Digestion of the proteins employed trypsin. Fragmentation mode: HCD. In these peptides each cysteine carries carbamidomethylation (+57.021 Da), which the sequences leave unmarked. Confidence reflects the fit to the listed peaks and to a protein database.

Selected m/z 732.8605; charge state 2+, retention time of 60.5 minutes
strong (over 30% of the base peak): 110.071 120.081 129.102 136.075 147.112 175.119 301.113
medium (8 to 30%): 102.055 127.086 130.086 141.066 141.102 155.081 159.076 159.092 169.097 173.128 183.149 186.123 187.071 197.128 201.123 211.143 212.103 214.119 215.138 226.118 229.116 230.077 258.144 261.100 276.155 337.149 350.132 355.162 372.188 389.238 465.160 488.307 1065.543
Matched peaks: 147.11 y1 +K; 276.16 y2 +E; 389.24 y3 +L; 488.31 y4 +V; 1065.54 y9; 187.07 b2 +AD; 301.11 b3 +N; 129.10 y1-H2O; 130.09 y1-NH3; 258.14 y2-H2O; 159.08 a2; 350.13 int(DSF); 465.16 int(DSFD); 102.06 immonium E; 120.08 immonium F
Candidates, best first:
1) ADNVLDSFDVLEK (prob. 90%)
Mods: none
Chemical formula: C64H101N15O24
Share of listed intensity explained: 47%
Cleavages seen: 7 of 12
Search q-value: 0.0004
Observed mass: 1463.706 Da